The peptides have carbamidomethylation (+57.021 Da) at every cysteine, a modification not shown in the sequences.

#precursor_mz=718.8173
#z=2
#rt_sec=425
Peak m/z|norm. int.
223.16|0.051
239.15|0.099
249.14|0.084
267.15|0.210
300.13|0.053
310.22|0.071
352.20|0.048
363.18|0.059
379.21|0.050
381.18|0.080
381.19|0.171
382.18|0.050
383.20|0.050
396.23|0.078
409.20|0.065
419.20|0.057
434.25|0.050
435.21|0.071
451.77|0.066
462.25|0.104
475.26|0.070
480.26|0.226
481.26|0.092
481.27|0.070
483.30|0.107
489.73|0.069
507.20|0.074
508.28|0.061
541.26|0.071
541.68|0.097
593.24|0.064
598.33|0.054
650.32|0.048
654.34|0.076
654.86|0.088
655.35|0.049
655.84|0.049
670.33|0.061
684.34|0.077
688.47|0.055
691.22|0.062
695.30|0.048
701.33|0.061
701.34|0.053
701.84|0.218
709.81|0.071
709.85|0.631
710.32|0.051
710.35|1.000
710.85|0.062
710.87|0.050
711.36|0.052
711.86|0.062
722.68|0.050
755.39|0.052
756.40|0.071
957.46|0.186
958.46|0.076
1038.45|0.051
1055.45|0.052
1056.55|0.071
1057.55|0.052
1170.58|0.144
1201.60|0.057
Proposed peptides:
1. EHNVSDSADTAYK [99%]
Calculated monoisotopic mass: 1435.6216 Da
Error: -1.0 ppm
Share of listed intensity explained: 35%
From protein: Restriction of telomere capping protein 1 (RTC1, Q08281)
Position in protein: 714-726
Protein's organism: Saccharomyces cerevisiae
Fragment assignments:
- y2, 310.22
- y7, 755.39
- y9, 957.46
- y11, 1170.58
- b2, 267.15
- b4, 480.26
- y6-H2O, 650.32
- b2-H2O, 249.14
- b3-H2O, 363.18
- b4-H2O, 462.25
- a2, 239.15
- b3 or y3, 381.19
- precursor-H2O^2+, 709.85
- b4 M+1, 481.26
- y9 M+1, 958.46

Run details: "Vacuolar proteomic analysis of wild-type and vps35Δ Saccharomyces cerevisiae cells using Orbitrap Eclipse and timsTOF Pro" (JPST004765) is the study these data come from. Material from Saccharomyces cerevisiae was analysed. The sample: strain: BY4741; material: isolated vacuoles; genotype: wild type; time: stationary phase. Proteins were digested with trypsin. Fragment m/z values are accurate only to about 0.5.